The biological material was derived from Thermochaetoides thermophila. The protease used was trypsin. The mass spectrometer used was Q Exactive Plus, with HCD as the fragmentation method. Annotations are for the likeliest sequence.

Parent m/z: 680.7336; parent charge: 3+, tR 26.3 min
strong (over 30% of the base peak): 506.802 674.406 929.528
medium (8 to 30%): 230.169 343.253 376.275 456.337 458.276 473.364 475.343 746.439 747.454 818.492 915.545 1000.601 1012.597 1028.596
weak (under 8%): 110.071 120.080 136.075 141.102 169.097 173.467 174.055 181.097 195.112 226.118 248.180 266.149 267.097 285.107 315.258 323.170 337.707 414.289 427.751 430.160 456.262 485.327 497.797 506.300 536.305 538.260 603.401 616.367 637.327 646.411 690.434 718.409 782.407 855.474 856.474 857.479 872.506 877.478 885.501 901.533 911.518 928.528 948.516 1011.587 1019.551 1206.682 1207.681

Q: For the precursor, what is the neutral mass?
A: 2039.179 Da = 3 × (m/z − 1.00728).

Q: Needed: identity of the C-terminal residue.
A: Residue: lysine (K).

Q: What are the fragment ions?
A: 376.275 (y1 +K(tmt)) | 475.343 (y2 +V) | 603.401 (y3 +Q) | 690.434 (y4 +S) | 747.454 (y5 +G) | 818.492 (y6 +A) | 915.545 (y7 +P) | 458.276 (y7^2+) | 1012.597 (y8 +P) | 506.802 (y8^2+) | 343.253 (b1 +(tmt)-I) | 456.337 (b2 +I) | 674.406 (b3 +W(diox)) | 872.506 (b5 +PT) | 929.528 (b6 +G) | 1028.596 (b7 +V) | 497.797 (y8-H2O^2+) | 911.518 (b6-H2O) | 315.258 (a1) | 646.411 (a3) | 901.533 (a6) | 1000.601 (a7) | 141.102 (int PA-CO) | 169.097 (int PA) | 195.112 (int PP) | 226.118 (int PAG) | 266.149 (int PPA) | 323.170 (int PPAG) | 538.260 (int PPAGSQ) | 230.169 (cleaved tag)

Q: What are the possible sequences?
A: (tmt)-IIW(diox)PTGVPPAGSQVK(tmt) (90%)

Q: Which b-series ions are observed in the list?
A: b1, b2, b3, b5, b6 and b7.

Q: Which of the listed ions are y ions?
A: y1, y2, y3, y4, y5, y6, y7 and y8.

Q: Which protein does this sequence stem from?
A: Bys1 family protein (CTHT_0027570, G0S763, Chaetomium thermophilum), residues 126 to 140.